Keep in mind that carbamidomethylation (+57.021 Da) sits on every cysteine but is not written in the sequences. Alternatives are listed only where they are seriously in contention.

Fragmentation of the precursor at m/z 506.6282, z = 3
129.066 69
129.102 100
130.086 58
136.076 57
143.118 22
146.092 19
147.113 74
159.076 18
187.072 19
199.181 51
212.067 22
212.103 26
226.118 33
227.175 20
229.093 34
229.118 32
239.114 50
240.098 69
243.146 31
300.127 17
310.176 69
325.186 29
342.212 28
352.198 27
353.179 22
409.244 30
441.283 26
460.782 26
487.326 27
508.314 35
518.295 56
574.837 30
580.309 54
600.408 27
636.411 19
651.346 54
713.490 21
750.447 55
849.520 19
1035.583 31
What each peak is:
147.113: y1
310.176: y2
409.244: y3
508.314: y4
636.411: y5
750.447: y6
849.520: y7
460.782: y8(2+)
1035.583: y9
518.295: y9(2+)
574.837: y10(2+)
129.102: y1-18
130.086: y1-17
239.114: b2-18
240.098: b2-17
352.198: b3-18
353.179: b3-17
580.309: b5-18
651.346: b6-18
342.212: a3
159.076: int(DA-28)
187.072: int(DA)
199.181: int(II-28)
227.175: int(II)
229.118: int(ID)
243.146: int(NK)
441.283: int(VNKV)
136.076: Y immonium
Sequence: QQIIDAVNKVVYK
Estimated confidence: confident, 99%
Formula: C69H116N18O20 | Theoretical neutral mass: 1516.8613 Da | Precursor mass error: +0.9 ppm | Intensity explained: 77% | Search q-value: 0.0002 | Stretches of unproven order: Q1-I3

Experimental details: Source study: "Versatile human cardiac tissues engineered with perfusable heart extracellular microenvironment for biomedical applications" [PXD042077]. Material from Sus scrofa domesticus was analysed. Recorded for this sample: material: decellularized heart extracellular matrix hydrogel. Proteins were proteolysed with trypsin. MS2 spectra: HCD, acquired on Q Exactive HF.